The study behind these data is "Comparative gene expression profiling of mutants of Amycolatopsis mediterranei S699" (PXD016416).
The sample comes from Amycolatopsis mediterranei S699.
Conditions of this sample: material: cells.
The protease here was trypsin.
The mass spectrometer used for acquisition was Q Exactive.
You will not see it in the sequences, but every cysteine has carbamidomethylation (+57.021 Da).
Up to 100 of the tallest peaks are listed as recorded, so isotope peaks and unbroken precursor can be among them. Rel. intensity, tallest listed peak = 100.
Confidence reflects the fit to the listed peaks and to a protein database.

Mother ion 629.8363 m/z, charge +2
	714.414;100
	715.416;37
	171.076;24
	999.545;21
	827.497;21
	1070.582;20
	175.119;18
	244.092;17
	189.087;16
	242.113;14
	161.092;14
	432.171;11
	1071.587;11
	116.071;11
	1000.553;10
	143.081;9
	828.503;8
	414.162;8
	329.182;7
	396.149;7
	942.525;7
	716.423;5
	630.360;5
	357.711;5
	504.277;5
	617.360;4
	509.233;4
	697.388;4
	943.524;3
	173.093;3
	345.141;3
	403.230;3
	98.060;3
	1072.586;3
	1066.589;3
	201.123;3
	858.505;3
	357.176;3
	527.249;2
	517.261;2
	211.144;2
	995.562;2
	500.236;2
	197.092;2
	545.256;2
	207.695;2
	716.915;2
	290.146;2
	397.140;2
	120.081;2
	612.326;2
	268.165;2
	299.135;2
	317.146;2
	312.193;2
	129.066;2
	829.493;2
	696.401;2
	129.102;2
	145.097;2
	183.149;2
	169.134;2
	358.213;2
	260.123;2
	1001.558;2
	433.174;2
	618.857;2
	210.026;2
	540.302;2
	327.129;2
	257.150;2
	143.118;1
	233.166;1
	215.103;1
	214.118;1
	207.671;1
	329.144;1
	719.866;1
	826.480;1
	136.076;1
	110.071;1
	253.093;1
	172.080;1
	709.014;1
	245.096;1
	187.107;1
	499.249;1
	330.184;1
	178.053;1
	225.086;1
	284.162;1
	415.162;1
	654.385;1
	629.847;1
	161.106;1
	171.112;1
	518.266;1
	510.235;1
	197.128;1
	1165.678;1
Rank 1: STAGDIPLTLDR (99%)
PTMs: none; Molecular formula: C53H91N15O20; Theoretical neutral mass: 1257.6565 Da; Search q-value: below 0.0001; Observed mass: 1257.658 Da
Peak annotations:
- internal AG, 129.07
- internal TA-CO, 145.10
- a(2), 161.09
- b(2)-H2O, 171.08
- b(2)-H2O isotope, 172.08
- internal TA, 173.09
- y(1), 175.12
- internal IP-CO, 183.15
- b(2), 189.09
- internal IP, 211.14
- b(3)-H2O, 242.11
- internal AGD, 244.09
- internal AGD isotope, 245.10
- b(3), 260.12
- y(2), 290.15
- b(4)-H2O, 299.14
- internal PLT, 312.19
- b(4), 317.15
- internal TAGD, 345.14
- internal AGDI, 357.18
- y(6)++, 357.71
- y(6)++ isotope, 358.21
- y(3), 403.23
- b(5)-H2O, 414.16
- b(5)-H2O isotope, 415.16
- b(5), 432.17
- b(5) isotope, 433.17
- y(4), 504.28
- a(6), 517.26
- a(6) isotope, 518.27
- b(6)-H2O, 527.25
- internal PLTLD, 540.30
- b(6), 545.26
- y(5), 617.36
- y(6)-H2O, 696.40
- y(6)-NH3, 697.39
- y(6), 714.41
- y(6) isotope, 715.42
- y(6) 2nd isotope, 716.42
- y(7), 827.50
- y(7) isotope, 828.50
- y(8), 942.53
- y(8) isotope, 943.52
- y(9), 999.55
- y(9) isotope, 1000.55
- y(9) 2nd isotope, 1001.56
- y(10), 1070.58
- y(10) isotope, 1071.59
- y(10) 2nd isotope, 1072.59